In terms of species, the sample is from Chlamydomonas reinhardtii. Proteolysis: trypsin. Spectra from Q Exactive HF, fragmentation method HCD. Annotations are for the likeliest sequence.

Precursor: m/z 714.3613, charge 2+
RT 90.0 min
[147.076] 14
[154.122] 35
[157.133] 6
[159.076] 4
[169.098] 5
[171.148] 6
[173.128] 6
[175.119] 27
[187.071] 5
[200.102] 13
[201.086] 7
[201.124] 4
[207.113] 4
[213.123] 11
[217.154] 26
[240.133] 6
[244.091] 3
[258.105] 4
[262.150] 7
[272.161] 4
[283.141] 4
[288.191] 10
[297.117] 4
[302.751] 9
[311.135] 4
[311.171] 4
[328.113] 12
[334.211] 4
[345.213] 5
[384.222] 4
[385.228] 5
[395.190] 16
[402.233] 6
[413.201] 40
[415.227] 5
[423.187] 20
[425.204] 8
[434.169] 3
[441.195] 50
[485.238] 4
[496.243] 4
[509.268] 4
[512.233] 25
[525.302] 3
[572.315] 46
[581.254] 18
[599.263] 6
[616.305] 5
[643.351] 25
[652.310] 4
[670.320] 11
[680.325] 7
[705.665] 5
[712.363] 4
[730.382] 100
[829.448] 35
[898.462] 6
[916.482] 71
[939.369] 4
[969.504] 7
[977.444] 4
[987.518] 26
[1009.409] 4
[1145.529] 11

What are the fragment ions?
| m/z | ion |
|---|---|
| 159.076 | int(AS) |
| 169.098 | int(AP) |
| 173.128 | int(SL-CO) |
| 175.119 | y1 |
| 201.124 | int(SL) |
| 240.133 | int(APA) |
| 262.150 | y2 |
| 272.161 | int(SLA) |
| 311.171 | int(APAA) |
| 328.113 | b3 |
| 413.201 | a4 |
| 415.227 | y9^2 |
| 423.187 | b4-H2O |
| 441.195 | b4 |
| 512.233 | b5 |
| 572.315 | y6 |
| 581.254 | b6-H2O |
| 599.263 | b6 |
| 643.351 | y7 |
| 680.325 | b7-H2O |
| 730.382 | y8 |
| 829.448 | y9 |
| 916.482 | y10 |
| 969.504 | y11-H2O |
| 987.518 | y11 |

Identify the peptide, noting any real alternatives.
[Gln->pyro-Glu]-QESLASVSAPAAASR
Confidence in the match: almost certain
Lower-ranked matches: n/a

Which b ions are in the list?
b3, b4, b5 and b6.